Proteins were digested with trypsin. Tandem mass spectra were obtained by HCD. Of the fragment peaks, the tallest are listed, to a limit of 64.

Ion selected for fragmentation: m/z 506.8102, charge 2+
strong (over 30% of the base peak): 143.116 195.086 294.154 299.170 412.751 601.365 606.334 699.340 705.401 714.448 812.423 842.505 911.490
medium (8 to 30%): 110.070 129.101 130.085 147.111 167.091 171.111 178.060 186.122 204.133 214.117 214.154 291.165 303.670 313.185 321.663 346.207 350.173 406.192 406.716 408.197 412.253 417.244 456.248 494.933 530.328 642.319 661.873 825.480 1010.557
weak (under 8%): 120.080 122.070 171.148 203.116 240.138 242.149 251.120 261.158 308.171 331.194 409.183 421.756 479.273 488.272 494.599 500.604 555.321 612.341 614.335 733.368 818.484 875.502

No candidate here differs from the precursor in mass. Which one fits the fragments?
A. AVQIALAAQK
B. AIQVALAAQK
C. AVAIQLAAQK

Option A. The b and y ions that match come to 11 for A, 7 for B and 8 for C.

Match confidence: very high
Fragment assignments:
- 129.101: y1-H2O
- 130.085: y1-NH3
- 143.116: a2
- 147.111: y1
- 171.111: b2
- 299.170: b3
- 313.185: internal-QIA
- 346.207: y3
- 412.253: b4
- 417.244: y4
- 421.756: y8^2
- 530.328: y5
- 601.365: y6
- 714.448: y7
- 825.480: y8-NH3
- 842.505: y8
Probably mixed in: GHVNVVVIGHVDSGK (3+, m/z 506.28): b2 195.086, y2 204.133, y3 291.165, b3 294.154, y4 406.192, b4 408.197, b6 606.334, y6 642.319, y7 699.340, b7 705.401, y8 812.423, b8 818.484, b9 875.502, y9 911.490, y10 1010.557